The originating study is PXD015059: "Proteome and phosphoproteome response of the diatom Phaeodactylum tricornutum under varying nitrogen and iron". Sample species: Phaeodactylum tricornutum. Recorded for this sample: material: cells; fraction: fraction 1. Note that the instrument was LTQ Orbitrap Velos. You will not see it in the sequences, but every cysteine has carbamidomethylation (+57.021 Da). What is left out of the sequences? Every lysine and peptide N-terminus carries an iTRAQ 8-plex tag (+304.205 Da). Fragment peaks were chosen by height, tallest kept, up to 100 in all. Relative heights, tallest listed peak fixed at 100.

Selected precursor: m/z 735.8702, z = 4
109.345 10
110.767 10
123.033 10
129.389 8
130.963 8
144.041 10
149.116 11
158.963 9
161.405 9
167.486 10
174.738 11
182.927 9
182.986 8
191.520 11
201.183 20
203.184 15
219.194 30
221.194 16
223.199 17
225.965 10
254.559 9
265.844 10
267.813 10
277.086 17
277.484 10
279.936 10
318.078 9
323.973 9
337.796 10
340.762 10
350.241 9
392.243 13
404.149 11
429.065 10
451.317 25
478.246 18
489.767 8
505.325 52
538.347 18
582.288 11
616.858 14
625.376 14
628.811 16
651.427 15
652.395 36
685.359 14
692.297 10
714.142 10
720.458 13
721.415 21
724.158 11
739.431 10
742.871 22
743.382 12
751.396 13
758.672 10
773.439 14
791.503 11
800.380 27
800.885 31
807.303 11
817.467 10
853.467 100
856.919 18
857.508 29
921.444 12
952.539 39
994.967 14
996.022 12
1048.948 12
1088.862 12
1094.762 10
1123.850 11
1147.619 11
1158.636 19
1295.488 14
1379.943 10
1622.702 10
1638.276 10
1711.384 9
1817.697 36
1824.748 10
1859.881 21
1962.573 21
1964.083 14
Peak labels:
  451.317 y1 +K
  538.347 y2 +S
  651.427 y3 +L
  478.246 y5 2+ +HS(ph)
  628.811 y8 2+ +SDV
  685.359 y9 2+ +I
  742.871 y10 2+ +D
  800.380 y11 2+ +D
  856.919 y12 2+ +L
  921.444 y13 2+ +E
  994.967 y14 2+ +M(ox)
  392.243 b1 +S
  505.325 b2 +I
  652.395 b3 +F
  739.431 b4 +S
  853.467 b5 +N
  952.539 b6 +V
  720.458 y4-H3PO4
  857.508 y5-H3PO4
  1158.636 y8-H3PO4
  751.396 y11-H3PO4 2+
  721.415 b4-H2O
  277.086 internal-M(ox)E
  743.382 y10 2+ isotope
  800.885 y11 2+ isotope
Putative peptide: SIFSNVM(ox)ELDDISDVHS(ph)LSK
Conf.: 99%
Formula: C110[13C]14H203N30[15N]2O45PS
Theoretical neutral mass: 2939.4449 Da
Precursor mass error: +2.3 ppm
Measured neutral mass: 2939.452 Da
Order taken from the database: S13-V15, H16-S17